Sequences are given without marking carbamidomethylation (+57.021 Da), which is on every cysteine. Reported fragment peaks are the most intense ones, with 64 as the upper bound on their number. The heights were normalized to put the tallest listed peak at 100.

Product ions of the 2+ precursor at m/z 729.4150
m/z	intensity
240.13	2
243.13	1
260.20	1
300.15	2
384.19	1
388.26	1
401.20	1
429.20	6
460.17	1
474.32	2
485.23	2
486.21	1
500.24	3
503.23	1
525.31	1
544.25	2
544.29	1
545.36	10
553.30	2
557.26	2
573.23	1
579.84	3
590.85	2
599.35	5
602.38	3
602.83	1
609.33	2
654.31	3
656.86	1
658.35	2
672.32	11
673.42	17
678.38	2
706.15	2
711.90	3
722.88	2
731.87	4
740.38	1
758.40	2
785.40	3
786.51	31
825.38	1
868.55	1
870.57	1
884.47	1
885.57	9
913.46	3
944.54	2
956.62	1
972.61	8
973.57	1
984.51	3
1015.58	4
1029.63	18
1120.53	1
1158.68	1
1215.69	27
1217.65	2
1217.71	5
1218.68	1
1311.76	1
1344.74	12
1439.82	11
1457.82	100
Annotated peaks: y2 at 260.20, y3 at 474.32, y4 at 545.36, y5 at 673.42, y6 at 786.51, y7 at 885.57, y8 at 972.61, y9 at 1029.63, y10 at 1158.68, y10^2+ at 579.84, y11 at 1215.69, y12 at 1344.74, b2 at 243.13, b3 at 300.15, b4 at 429.20, b5 at 486.21, b7 at 672.32, b8 at 785.40, b9 at 913.46, b10 at 984.51, y7-NH3 at 868.55, y11-H2O^2+ at 599.35, b7-H2O at 654.31, precursor at 1457.82
Top candidate: IEGEGSVLQAK(hib)LK (prob. 90%)
Mods: hydroxyisobutyrylation on K11
Molecular formula: C64H112N16O22
Cleavages seen: 11 of 12
Source protein: Major vault protein (Mvp, Q9EQK5)
Species: Mus musculus
Order not fixed by the main ion series: L12-K13

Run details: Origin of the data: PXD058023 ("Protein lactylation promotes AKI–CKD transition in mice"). The specimen is from Mus musculus. Experimental condition: material: kidney. Enzymatic digestion was performed using trypsin. What were the spectra measured on? timsTOF Pro. These are deconvoluted peaks, so an ion of higher charge, the precursor included, can appear at its 1+ m/z.